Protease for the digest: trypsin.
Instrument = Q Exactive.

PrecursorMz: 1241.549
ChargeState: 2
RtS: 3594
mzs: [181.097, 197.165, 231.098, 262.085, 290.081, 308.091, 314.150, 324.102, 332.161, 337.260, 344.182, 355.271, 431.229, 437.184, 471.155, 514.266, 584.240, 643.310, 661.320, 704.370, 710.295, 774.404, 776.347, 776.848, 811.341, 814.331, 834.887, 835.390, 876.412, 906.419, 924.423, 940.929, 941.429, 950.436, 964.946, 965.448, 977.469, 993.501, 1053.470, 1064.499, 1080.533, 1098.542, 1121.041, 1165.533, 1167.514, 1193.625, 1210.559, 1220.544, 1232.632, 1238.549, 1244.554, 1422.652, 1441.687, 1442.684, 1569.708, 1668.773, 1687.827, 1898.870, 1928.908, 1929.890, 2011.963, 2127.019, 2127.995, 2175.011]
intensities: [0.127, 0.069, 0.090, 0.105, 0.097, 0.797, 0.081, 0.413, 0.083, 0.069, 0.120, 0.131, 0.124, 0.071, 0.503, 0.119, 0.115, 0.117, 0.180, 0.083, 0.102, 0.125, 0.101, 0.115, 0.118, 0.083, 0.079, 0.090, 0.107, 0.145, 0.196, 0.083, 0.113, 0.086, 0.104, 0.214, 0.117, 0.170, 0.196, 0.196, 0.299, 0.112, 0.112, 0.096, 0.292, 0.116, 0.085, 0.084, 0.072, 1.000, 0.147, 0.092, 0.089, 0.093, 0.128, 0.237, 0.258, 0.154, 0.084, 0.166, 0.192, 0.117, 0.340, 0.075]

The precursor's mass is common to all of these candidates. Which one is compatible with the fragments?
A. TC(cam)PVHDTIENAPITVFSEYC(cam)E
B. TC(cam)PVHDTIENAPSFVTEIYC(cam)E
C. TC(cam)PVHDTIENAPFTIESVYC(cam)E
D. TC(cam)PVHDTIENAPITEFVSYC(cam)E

Choice B (TC(cam)PVHDTIENAPSFVTEIYC(cam)E). Ion matches (b and y): 13 for A, 18 for B, 13 for C and 13 for D.

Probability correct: 0.99
Interpreted peaks: 308.09 y(2) | 471.16 y(3) | 584.24 y(4) | 814.33 y(6) | 1244.55 y(10) | 262.09 b(2) | 710.30 b(6) | 811.34 b(7) | 924.42 b(8) | 1053.47 b(9) | 1167.51 b(10) | 1238.55 b(11) | 1569.71 b(14) | 1668.77 b(15) | 834.89 b(15)²⁺ | 1898.87 b(17) | 2011.96 b(18) | 2175.01 b(19) | 290.08 y(2)-H2O | 906.42 b(8)-H2O | 1220.54 b(11)-H2O | 776.35 b(14)-H2O²⁺ | 776.85 b(14)-NH3²⁺ | 876.41 b(16)-H2O²⁺ | 940.93 b(17)-H2O²⁺ | 941.43 b(17)-NH3²⁺ | 1210.56 a(11) | 231.10 internal-TE | 314.15 internal-PSF-H2O | 324.10 internal-YC(cam) | 332.16 internal-PSF | 344.18 internal-TIE | 431.23 internal-PSFV | 437.18 internal-IYC(cam) | 661.32 internal-PSFVTE | 835.39 b(15)²⁺ iso1